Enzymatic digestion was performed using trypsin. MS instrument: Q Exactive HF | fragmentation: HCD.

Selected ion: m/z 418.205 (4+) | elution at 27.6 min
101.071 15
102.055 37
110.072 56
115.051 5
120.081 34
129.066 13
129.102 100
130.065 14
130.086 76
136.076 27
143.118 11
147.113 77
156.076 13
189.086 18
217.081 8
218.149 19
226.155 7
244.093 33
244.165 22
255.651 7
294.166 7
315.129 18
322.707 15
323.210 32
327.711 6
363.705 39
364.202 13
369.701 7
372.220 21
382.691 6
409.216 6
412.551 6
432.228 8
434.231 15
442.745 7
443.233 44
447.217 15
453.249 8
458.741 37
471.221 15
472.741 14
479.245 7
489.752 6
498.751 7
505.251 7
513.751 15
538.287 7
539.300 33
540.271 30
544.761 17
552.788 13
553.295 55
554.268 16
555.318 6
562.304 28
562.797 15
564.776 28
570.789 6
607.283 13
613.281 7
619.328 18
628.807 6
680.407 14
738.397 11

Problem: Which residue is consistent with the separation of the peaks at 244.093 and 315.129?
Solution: The spacing of 71.036 matches alanine (A), whose residue mass is 71.037.

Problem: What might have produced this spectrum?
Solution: DQAVGAGGEFGGHDKPK (prob. 99%)

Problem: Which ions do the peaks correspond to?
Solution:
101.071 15 immonium Q
102.055 37 immonium E
110.072 56 immonium H
115.051 5 unassigned
120.081 34 immonium F
129.066 13 unassigned
129.102 100 y1-H2O
130.065 14 unassigned
130.086 76 y1-NH3
136.076 27 unassigned
143.118 11 unassigned
147.113 77 y1
156.076 13 unassigned
189.086 18 unassigned
217.081 8 unassigned
218.149 19 unassigned
226.155 7 y2-H2O
244.093 33 b2
244.165 22 y2
255.651 7 unassigned
294.166 7 unassigned
315.129 18 b3
322.707 15 unassigned
323.210 32 unassigned
327.711 6 unassigned
363.705 39 unassigned
364.202 13 unassigned
369.701 7 y7(2+)
372.220 21 unassigned
382.691 6 unassigned
409.216 6 unassigned
412.551 6 unassigned
432.228 8 unassigned
434.231 15 y8-H2O(2+)
442.745 7 unassigned
443.233 44 y8(2+)
447.217 15 unassigned
453.249 8 unassigned
458.741 37 unassigned
471.221 15 b5
472.741 14 unassigned
479.245 7 unassigned
489.752 6 unassigned
498.751 7 y9-H2O(2+)
505.251 7 unassigned
513.751 15 unassigned
538.287 7 unassigned
539.300 33 unassigned
540.271 30 unassigned
544.761 17 unassigned
552.788 13 unassigned
553.295 55 unassigned
554.268 16 unassigned
555.318 6 unassigned
562.304 28 unassigned
562.797 15 unassigned
564.776 28 y11(2+)
570.789 6 unassigned
607.283 13 unassigned
613.281 7 unassigned
619.328 18 unassigned
628.807 6 y13(2+)
680.407 14 unassigned
738.397 11 y7

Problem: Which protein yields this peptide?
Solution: Vesicular inhibitory amino acid transporter (Slc32a1, O35633), residues 99 to 115.

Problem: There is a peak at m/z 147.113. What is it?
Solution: The signal at m/z 147.113 is annotated y1: the last residue (K), charge 1+.

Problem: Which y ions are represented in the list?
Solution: y1, y2, y7, y8, y11 and y13.